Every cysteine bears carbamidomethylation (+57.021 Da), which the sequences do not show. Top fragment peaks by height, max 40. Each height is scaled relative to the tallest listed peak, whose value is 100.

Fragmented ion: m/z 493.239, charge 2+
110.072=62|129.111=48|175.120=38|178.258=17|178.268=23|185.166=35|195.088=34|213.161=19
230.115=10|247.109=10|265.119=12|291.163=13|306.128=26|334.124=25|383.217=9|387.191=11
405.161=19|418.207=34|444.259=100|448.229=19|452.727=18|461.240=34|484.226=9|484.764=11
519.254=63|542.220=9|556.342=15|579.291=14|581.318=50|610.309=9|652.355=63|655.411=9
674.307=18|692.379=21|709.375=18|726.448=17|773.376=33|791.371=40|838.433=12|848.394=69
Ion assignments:
m/z 444.259: y4
m/z 652.355: y6
m/z 110.072: imm H
m/z 581.318: y5
m/z 175.120: y1
m/z 461.240: precursor-CH4SO^2
m/z 306.128: a2
m/z 334.124: b2
m/z 405.161: b3
m/z 291.163: y5^2
m/z 838.433: y7
m/z 542.220: b4
Call: M[+15.9949]WAHPATR [high]
Mods: oxidation on M1
Share of listed intensity explained: 41%
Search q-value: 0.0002
From protein: Coenzyme A biosynthesis bifunctional protein CoaBC (dfp, Q2KDC2)
Observed mass: 984.463 Da

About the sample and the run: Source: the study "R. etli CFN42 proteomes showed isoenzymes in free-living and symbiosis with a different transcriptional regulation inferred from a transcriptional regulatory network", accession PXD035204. The sample was sourced from Rhizobium etli CFN 42. The protein sample was treated with trypsin for digestion. MS2 spectra: HCD, acquired on LTQ.